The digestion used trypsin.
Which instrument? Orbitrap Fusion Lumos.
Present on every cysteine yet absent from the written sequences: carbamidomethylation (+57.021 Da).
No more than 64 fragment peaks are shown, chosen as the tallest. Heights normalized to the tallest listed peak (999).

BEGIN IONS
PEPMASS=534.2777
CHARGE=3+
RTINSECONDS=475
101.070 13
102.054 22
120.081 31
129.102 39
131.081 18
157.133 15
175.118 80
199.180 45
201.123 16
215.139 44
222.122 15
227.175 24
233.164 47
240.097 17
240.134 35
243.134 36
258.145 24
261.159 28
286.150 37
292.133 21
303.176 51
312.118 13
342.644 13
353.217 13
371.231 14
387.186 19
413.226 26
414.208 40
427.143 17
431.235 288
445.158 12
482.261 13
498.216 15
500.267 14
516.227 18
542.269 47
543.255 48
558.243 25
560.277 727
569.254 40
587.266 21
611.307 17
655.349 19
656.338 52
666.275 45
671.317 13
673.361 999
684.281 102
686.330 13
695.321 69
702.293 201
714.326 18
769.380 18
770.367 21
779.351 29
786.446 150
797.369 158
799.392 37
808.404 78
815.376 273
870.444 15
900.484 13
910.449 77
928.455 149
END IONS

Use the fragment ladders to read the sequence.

The uncharged mass of the precursor at m/z 534.2777 (3+) is 1599.811 Da.

y ions: C-terminus first, starting mass water plus a proton (19.018):
y1 175.118: +156.100 = R
y2 303.176: +128.058 = Q
y3 431.235: +128.059 = Q
y4 560.277: +129.042 = E
y5 673.361: +113.084 = L/I
y6 786.446: +113.085 = L/I
The whole peptide (MH+) lies 814.37 above the last y ion, matching a gap, left open

The b series is read from the N-terminus and starts from a proton (1.007):
b2 258.145: +257.138 = possibly E + K, or R + T (order not shown)
b3 387.186: +129.041 = E
b4 516.227: +129.041 = E
b5 587.266: +71.039 = A
b6 702.293: +115.027 = D
b7 815.376: +113.083 = L/I
b8 928.455: +113.079 = L/I

Sequence with mass gaps: [257.138]EEADLLLEQQR. I and L are not distinguished.

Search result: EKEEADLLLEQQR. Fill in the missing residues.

257.138: EK, 257.138 by calculation
Total: 1599.810 Da calculated, 1599.811 Da from the precursor.

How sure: near certain
Fragment assignments: 101.07 (imm. Q) | 102.05 (a1) | 175.12 (y1) | 199.18 (int(LL-CO)) | 215.14 (int(LE-CO)) | 227.18 (int(LL)) | 240.13 (b2-H2O) | 243.13 (int(LE)) | 258.15 (b2) | 286.15 (y2-NH3) | 303.18 (y2) | 342.64 (b6-H2O^2) | 387.19 (b3) | 413.23 (y3-H2O) | 414.21 (y3-NH3) | 431.24 (y3) | 445.16 (int(EEAD)) | 498.22 (b4-H2O) | 516.23 (b4) | 542.27 (y4-H2O) | 543.26 (y4-NH3) | 560.28 (y4) | 569.25 (b5-H2O) | 587.27 (b5) | 655.35 (y5-H2O) | 656.34 (y5-NH3) | 673.36 (y5) | 684.28 (b6-H2O) | 702.29 (b6) | 786.45 (y6) | 797.37 (b7-H2O) | 815.38 (b7) | 910.45 (b8-H2O) | 928.46 (b8)